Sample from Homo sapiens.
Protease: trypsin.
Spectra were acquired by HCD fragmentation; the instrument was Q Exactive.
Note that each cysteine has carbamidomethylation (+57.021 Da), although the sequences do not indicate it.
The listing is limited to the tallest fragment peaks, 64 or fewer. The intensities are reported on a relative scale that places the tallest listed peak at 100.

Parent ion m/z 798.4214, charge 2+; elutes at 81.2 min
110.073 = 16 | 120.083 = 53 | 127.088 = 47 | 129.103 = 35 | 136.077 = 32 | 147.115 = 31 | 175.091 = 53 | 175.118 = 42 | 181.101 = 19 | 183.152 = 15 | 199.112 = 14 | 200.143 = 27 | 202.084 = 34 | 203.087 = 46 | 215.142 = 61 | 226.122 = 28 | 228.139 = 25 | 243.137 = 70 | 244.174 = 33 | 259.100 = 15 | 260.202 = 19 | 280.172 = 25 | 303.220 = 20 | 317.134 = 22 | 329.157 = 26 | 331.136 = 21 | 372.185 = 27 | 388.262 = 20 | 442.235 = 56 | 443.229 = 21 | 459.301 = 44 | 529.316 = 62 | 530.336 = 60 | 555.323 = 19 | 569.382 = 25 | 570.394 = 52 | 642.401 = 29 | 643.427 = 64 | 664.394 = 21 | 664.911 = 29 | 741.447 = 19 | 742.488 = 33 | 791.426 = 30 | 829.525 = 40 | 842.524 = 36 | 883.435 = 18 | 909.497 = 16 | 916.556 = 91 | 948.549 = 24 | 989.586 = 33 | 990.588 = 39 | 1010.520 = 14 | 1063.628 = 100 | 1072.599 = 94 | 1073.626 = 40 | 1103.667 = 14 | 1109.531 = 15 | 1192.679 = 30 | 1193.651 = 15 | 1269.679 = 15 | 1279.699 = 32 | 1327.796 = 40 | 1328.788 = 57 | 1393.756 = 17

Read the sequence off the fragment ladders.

The precursor, m/z 798.4214 with charge state 2+, has neutral mass 1594.828 Da.

y ions, from the C-terminus, starting at water plus a proton (19.018):
y1 147.115: +128.097 = K
y2 260.202: +113.087 = L/I
y3 388.262: +128.060 = Q
y4 459.301: +71.039 = A
y5 530.336: +71.035 = A
y6 643.427: +113.091 = L/I
y7 742.488: +99.061 = V
y8 829.525: +87.037 = S
y9 916.556: +87.031 = S
y10 1063.628: +147.072 = F
y11 1192.679: +129.051 = E
y12 1279.699: +87.020 = S
y13 1393.756: +114.057 = N
From the last y ion up to MH+: 202.08 = a gap, perhaps A + M, or T + T

b series from the N-terminal end, starting value H+ (1.007):
b2 203.087: +202.080 = a gap, perhaps A + M, or T + T
b3 317.134: +114.047 = N

These steps get as far as [202.080]NSEFSSVLAAQLK, leaving the gaps open. L stands for leucine or isoleucine, which have the same mass.

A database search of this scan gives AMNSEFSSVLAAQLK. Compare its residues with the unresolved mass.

The gap of 202.080 is AM, calculated 202.078.
The peptide's calculated mass is 1594.802 Da.

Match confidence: 99%
Peaks accounted for: Imm-F = 120.083 | y1-H2O = 129.103 | y1 = 147.115 | a2 = 175.091 | b2 = 203.087 | y2 = 260.202 | b3 = 317.134 | y3 = 388.262 | y4 = 459.301 | y5 = 530.336 | y6 = 643.427 | y7 = 742.488 | y8 = 829.525 | y9 = 916.556 | y10 = 1063.628 | y11 = 1192.679 | y12 = 1279.699 | y13 = 1393.756